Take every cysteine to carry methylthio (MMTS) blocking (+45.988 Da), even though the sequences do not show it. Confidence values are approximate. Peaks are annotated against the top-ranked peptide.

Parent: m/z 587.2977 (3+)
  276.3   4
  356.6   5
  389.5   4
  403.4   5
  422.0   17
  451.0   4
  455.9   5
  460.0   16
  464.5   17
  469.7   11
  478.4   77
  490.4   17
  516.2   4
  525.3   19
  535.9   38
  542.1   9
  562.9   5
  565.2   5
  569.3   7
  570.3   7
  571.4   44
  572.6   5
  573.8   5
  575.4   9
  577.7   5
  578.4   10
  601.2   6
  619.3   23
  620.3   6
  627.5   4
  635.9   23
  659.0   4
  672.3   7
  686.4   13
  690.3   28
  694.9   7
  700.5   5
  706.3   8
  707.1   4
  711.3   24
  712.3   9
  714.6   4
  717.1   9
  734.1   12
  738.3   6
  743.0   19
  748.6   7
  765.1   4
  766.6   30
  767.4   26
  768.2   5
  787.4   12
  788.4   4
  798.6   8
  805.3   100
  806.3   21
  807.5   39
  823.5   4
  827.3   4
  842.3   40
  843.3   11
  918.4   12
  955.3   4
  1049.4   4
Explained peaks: {"y2": 276.3, "y4": 490.4, "y5": 619.3, "y6": 690.3, "y7": 805.3, "y8": 918.4, "y8++": 460.0, "y9++": 525.3, "y12++": 694.9, "b6": 711.3, "b7": 842.3, "b7++": 422.0, "b8": 955.3, "b8++": 478.4, "b9++": 535.9, "b10++": 571.4, "b11++": 635.9, "b13++": 743.0, "b14++": 807.5, "y5-H2O": 601.2, "y6-H2O": 672.3, "y7-H2O": 787.4, "b13-H2O++": 734.1, "b8-NH3++ or b8-H2O++": 469.7, "y5 13C": 620.3, "b6 13C": 712.3, "y7 13C": 806.3, "b7 13C": 843.3}
ID: KNEPLEMLDAETIEK
Reliability: 99%
Runners-up: none found
Mass error: +0.2 ppm; Intensity explained: 71%; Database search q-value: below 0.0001; Species: Bemisia tabaci; Order not fixed by the main ion series: K1-E3, P4-E6, T12-I13

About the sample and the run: This sample is of Bemisia tabaci origin. Experimental condition: material: whole adult insects; medium: cotton seedlings. Digested with trypsin. The mass spectrometer used for acquisition was LTQ Orbitrap Velos. The fragment scans are low resolution (about ±0.5 m/z).